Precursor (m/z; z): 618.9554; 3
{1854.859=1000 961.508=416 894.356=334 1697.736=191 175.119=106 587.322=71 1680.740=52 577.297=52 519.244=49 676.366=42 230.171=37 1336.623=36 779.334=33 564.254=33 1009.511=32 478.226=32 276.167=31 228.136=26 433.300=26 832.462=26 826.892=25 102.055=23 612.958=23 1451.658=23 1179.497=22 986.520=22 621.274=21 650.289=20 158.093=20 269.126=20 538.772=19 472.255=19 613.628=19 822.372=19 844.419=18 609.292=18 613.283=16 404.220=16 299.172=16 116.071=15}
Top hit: [TMT6plex]-C[Propionamide]DMEDERVVSSER, 99%
Chemical formula: C70[13C]4H124N21[15N]O29S2 | Calculated mass: 1853.8451 Da | Mass error: -0.4 ppm | Matched intensity: 80% | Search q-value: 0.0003 | Protein match: Ras-related protein Rab-3A (Rab3a, P63011) | Protein's organism: Mus musculus | Measured neutral mass: 1853.844 Da | Order not fixed by the main ion series: S10-E12
Annotation:
102.06 → imm. E
158.09 → y1-NH3
175.12 → y1
230.17 → cleaved tag
404.22 → b1
472.26 → y8-H2O 2+
478.23 → y4
519.24 → b2
538.77 → y9 2+
577.30 → y5
612.96 → precursor-H2O 3+
613.28 → precursor-NH3 3+
650.29 → b3
676.37 → y6
779.33 → b4
832.46 → y7
894.36 → b5
961.51 → y8
1179.50 → b7
1336.62 → y11
1451.66 → y12
1680.74 → b12
1854.86 → precursor

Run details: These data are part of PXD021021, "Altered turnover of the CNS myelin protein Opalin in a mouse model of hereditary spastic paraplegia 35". The specimen is from Mus musculus. Recorded for this sample: material: brain myelin; mixed conditions: wild type and FA2H knockout at 6, 13 and 17 months. enzyme=trypsin. What were the spectra measured on? LTQ Orbitrap Velos. The software merged each recognised isotope cluster into one peak at charge 1.